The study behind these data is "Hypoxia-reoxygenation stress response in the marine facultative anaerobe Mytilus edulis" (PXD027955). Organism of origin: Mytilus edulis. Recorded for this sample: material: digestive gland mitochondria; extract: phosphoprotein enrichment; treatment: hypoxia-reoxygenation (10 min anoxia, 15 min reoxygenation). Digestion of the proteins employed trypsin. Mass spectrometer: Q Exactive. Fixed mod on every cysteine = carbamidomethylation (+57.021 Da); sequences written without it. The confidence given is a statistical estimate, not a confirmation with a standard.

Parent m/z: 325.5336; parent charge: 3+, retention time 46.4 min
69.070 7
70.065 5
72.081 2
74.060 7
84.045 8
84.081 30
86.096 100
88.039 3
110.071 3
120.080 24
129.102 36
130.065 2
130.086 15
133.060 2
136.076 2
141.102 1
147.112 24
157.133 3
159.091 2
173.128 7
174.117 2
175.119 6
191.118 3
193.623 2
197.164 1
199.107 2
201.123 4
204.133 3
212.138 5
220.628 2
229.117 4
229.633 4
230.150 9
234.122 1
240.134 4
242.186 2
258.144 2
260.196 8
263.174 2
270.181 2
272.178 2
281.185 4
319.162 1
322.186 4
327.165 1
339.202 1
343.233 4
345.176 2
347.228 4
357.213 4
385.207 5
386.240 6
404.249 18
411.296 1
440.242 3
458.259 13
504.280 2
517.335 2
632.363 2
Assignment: TKIDIGSIK
Confidence: near certain
Formula: C43H79N11O14
Matched intensity: 76%
Backbone bonds with an ion: 7 of 8
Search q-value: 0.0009
Neutral mass: 973.579 Da
Identified fragments:
* 147.112 = y1
* 74.060 = y1 2+
* 260.196 = y2
* 347.228 = y3
* 174.117 = y3 2+
* 404.249 = y4
* 517.335 = y5
* 632.363 = y6
* 230.150 = b2
* 343.233 = b3
* 458.259 = b4
* 229.633 = b4 2+
* 129.102 = y1-H2O
* 130.086 = y1-NH3
* 242.186 = y2-H2O
* 386.240 = y4-H2O
* 193.623 = y4-H2O 2+
* 212.138 = b2-H2O
* 220.628 = b4-H2O 2+
* 173.128 = int. SI-CO
* 201.123 = int. SI
* 229.117 = int. ID
* 240.134 = int. IGS-H2O
* 258.144 = int. IGS
* 357.213 = int. KID
* 84.081 = immonium K-NH3
* 86.096 = immonium L/I
* 88.039 = immonium D